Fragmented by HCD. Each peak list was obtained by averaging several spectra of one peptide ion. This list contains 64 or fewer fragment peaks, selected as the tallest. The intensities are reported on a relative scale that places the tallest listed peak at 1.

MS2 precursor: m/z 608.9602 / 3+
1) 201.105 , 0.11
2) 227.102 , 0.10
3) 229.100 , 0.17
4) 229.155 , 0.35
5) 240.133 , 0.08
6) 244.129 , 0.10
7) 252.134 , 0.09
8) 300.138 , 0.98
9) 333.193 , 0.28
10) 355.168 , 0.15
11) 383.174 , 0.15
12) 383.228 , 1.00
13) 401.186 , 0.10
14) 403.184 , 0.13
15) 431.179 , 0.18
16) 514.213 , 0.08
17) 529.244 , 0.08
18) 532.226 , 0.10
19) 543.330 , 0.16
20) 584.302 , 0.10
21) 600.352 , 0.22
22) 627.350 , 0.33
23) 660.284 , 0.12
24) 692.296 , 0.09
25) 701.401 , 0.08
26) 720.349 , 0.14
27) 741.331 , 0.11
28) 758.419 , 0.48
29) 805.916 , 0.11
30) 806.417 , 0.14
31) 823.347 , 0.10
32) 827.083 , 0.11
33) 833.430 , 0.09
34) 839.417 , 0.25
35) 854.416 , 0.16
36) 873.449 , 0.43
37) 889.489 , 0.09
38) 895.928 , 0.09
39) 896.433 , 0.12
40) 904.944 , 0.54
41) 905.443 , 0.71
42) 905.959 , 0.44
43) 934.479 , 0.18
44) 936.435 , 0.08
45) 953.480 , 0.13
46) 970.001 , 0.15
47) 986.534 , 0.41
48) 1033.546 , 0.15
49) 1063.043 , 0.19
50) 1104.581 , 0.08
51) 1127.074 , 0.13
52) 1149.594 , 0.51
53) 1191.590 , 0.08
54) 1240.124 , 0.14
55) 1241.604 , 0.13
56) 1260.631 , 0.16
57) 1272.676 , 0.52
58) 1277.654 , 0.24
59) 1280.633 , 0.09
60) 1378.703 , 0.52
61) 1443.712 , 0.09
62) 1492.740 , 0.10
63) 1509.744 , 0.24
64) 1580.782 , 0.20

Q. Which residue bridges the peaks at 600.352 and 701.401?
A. That is a gap of 101.049, so it matches threonine (T) (residue mass 101.048).

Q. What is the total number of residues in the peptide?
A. A total of 16 residues.

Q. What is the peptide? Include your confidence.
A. MPAM(+15.99)TQYIDGTGPLWK, 90% / M(+15.99)PAMTQYIDGTGPLWK, 5%

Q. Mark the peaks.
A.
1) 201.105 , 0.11 a2
2) 227.102 , 0.10 none
3) 229.100 , 0.17 b2
4) 229.155 , 0.35 none
5) 240.133 , 0.08 none
6) 244.129 , 0.10 none
7) 252.134 , 0.09 none
8) 300.138 , 0.98 b3
9) 333.193 , 0.28 y2
10) 355.168 , 0.15 none
11) 383.174 , 0.15 b4-CH4SO
12) 383.228 , 1.00 none
13) 401.186 , 0.10 none
14) 403.184 , 0.13 none
15) 431.179 , 0.18 none
16) 514.213 , 0.08 none
17) 529.244 , 0.08 none
18) 532.226 , 0.10 none
19) 543.330 , 0.16 y4
20) 584.302 , 0.10 none
21) 600.352 , 0.22 y5
22) 627.350 , 0.33 none
23) 660.284 , 0.12 none
24) 692.296 , 0.09 none
25) 701.401 , 0.08 y6
26) 720.349 , 0.14 none
27) 741.331 , 0.11 none
28) 758.419 , 0.48 y7
29) 805.916 , 0.11 none
30) 806.417 , 0.14 none
31) 823.347 , 0.10 none
32) 827.083 , 0.11 none
33) 833.430 , 0.09 none
34) 839.417 , 0.25 none
35) 854.416 , 0.16 none
36) 873.449 , 0.43 y8
37) 889.489 , 0.09 none
38) 895.928 , 0.09 none
39) 896.433 , 0.12 none
40) 904.944 , 0.54 none
41) 905.443 , 0.71 none
42) 905.959 , 0.44 none
43) 934.479 , 0.18 none
44) 936.435 , 0.08 none
45) 953.480 , 0.13 none
46) 970.001 , 0.15 none
47) 986.534 , 0.41 y9
48) 1033.546 , 0.15 none
49) 1063.043 , 0.19 none
50) 1104.581 , 0.08 none
51) 1127.074 , 0.13 none
52) 1149.594 , 0.51 y10
53) 1191.590 , 0.08 none
54) 1240.124 , 0.14 none
55) 1241.604 , 0.13 none
56) 1260.631 , 0.16 y11-NH3
57) 1272.676 , 0.52 none
58) 1277.654 , 0.24 y11
59) 1280.633 , 0.09 none
60) 1378.703 , 0.52 y12
61) 1443.712 , 0.09 none
62) 1492.740 , 0.10 none
63) 1509.744 , 0.24 none
64) 1580.782 , 0.20 none

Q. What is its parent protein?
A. Pyruvate/proton symporter BtsT (btsT, P39396), residues 309 to 324.

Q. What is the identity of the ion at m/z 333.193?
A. The signal at m/z 333.193 is annotated y2: the last 2 residues (WK), charge 1+.

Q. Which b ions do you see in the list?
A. b2 and b3.

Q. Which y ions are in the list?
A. y2, y4, y5, y6, y7, y8, y9, y10, y11 and y12.